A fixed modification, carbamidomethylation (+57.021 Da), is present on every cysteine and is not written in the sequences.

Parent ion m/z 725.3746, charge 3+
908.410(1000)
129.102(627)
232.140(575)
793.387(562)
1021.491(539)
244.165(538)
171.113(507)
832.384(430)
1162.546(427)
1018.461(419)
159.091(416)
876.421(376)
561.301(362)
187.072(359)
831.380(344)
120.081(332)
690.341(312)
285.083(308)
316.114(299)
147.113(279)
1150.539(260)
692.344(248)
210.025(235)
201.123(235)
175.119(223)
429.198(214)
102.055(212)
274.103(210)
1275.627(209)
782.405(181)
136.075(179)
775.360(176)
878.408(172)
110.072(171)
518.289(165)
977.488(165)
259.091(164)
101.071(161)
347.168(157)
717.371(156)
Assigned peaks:
  101.071 Imm-Q
  102.055 Imm-E
  129.102 y1-18
  147.113 y1
  159.091 Imm-W
  171.113 b2
  518.289 y5
  690.341 y7
  782.405 b8-18
  876.421 y8
  977.488 b19-17^2
  1162.546 y11
  1275.627 y12
Rank 1: IGDQSVTVVLGTQWGDEGKGK [90%]
Monoisotopic mass: 2173.1015 Da
Error: +0.2 ppm
Bond coverage: 7 of 20
Observed mass: 2173.102 Da

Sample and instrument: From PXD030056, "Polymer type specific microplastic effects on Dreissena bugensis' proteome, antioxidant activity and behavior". The sample under study is from Dreissena rostriformis bugensis. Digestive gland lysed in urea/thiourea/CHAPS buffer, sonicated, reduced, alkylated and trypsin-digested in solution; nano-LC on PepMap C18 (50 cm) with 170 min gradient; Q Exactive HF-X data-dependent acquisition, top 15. Conditions of this sample: material: digestive gland. Proteolysis: trypsin. The mass spectrometer used for acquisition was Q Exactive HF-X.